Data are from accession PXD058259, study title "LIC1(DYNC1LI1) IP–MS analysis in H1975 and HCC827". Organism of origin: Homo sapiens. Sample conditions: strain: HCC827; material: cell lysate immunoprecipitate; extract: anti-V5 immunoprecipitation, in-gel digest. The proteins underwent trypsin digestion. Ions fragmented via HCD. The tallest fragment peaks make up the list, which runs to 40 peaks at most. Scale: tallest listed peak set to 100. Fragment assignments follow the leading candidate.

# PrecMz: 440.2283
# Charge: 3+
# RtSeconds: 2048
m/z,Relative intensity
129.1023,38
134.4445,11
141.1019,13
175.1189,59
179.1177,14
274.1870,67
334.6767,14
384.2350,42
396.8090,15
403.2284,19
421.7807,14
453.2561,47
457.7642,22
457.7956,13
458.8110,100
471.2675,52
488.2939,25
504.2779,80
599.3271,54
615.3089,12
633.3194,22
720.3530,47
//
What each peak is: 175.1189 [y1]; 274.1870 [y2]; 403.2284 [y3]; 504.2779 [y4]; 633.3194 [y5]; 720.3530 [y6]; 384.2350 [b4]; 471.2675 [b5]; 599.3271 [b6]; 615.3089 [y5-H2O]; 453.2561 [b5-H2O]; 334.6767 [b7-H2O++]
Candidate: RLGGSQSETEVR
Confidence in the match: firm, 99%
Molecular formula: C52H91N19O21
Mass error: -0.5 ppm
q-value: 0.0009
Order not shown by the fragments: R1-G4